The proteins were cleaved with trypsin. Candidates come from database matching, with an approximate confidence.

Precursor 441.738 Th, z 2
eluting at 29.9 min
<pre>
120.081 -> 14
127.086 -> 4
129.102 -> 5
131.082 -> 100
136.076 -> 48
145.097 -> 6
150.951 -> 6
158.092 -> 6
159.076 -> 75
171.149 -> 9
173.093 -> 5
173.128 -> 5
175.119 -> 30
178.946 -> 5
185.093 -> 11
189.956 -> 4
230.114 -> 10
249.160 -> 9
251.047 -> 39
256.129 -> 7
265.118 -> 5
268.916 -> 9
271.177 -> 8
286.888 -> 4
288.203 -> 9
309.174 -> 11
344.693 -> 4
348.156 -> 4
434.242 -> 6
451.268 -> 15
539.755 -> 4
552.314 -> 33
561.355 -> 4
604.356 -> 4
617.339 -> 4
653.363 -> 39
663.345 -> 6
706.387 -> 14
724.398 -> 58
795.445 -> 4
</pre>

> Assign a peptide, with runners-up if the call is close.
SAATTYLR
Match probability: 0.99

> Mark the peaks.
a(2) = 131.08 | Y immonium = 136.08 | int AT-CO = 145.10 | y(1)-NH3 = 158.09 | b(2) = 159.08 | int AT = 173.09 | y(1) = 175.12 | b(3) = 230.11 | int TY = 265.12 | y(2)-NH3 = 271.18 | y(2) = 288.20 | y(3)-NH3 = 434.24 | y(3) = 451.27 | y(4) = 552.31 | y(5) = 653.36 | y(6)-H2O = 706.39 | y(6) = 724.40

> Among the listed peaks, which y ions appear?
y1, y2, y3, y4, y5 and y6.